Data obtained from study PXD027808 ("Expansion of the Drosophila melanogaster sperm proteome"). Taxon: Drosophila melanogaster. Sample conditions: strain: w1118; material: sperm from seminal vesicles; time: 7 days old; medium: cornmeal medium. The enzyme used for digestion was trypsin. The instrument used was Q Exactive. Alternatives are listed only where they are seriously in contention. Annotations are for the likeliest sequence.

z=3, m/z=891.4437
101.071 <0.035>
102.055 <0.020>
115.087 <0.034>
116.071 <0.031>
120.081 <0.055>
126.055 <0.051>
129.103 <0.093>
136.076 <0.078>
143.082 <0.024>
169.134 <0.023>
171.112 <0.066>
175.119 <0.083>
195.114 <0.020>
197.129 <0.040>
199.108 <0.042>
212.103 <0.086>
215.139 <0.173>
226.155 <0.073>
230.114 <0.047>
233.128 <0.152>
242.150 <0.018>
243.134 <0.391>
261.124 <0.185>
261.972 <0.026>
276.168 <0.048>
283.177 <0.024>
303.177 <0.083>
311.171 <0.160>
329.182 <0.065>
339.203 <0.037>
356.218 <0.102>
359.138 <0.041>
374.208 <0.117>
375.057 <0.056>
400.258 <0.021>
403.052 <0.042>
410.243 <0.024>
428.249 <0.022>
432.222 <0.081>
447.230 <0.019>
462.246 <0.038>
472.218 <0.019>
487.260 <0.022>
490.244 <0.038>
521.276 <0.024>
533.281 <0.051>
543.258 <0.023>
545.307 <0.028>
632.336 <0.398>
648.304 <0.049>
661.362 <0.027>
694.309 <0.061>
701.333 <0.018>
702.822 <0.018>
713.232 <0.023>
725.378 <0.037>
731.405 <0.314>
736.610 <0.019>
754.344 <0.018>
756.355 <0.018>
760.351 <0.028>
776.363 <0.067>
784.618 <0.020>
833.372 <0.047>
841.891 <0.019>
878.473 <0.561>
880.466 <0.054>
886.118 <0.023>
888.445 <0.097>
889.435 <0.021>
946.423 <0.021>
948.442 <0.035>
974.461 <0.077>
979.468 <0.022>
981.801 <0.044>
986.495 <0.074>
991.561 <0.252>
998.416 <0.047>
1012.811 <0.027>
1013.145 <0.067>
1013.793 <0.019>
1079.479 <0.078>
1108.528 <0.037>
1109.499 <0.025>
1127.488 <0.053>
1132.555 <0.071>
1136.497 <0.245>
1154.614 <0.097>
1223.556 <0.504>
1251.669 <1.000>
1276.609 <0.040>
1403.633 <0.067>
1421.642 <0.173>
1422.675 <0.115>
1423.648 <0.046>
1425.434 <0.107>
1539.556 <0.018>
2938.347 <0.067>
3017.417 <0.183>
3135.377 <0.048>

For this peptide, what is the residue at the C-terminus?
R (arginine).

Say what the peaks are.
101.071 [imm(Q)] | 102.055 [imm(E)] | 120.081 [imm(F)] | 136.076 [imm(Y)] | 169.134 [int(PV-CO)] | 171.112 [int(VA)] | 175.119 [y1] | 197.129 [int(PV)] | 199.108 [int(PT)] | 215.139 [int(LE-CO)] | 226.155 [b2] | 233.128 [int(PY-CO)] | 243.134 [int(LE)] | 261.124 [int(PY)] | 303.177 [y2] | 374.208 [int(PYL)] | 432.222 [y3] | 490.244 [b9++] | 521.276 [int(PYLF)] | 545.307 [y4] | 632.336 [y5] | 702.822 [b13-NH3++] | 725.378 [y12++] | 731.405 [y6] | 878.473 [y7] | 979.468 [b9] | 991.561 [y8] | 1108.528 [b10] | 1154.614 [y9] | 1223.556 [b11] | 1251.669 [y10] | 1403.633 [b13-H2O] | 1421.642 [b13]

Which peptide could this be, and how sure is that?
PKPVANQEDEDPTPYLFVSLEQR
Chance of being right: 99%

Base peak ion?
m/z 1251.669 is identified as y10, representing the last 10 residues (PYLFVSLEQR), charge 1+.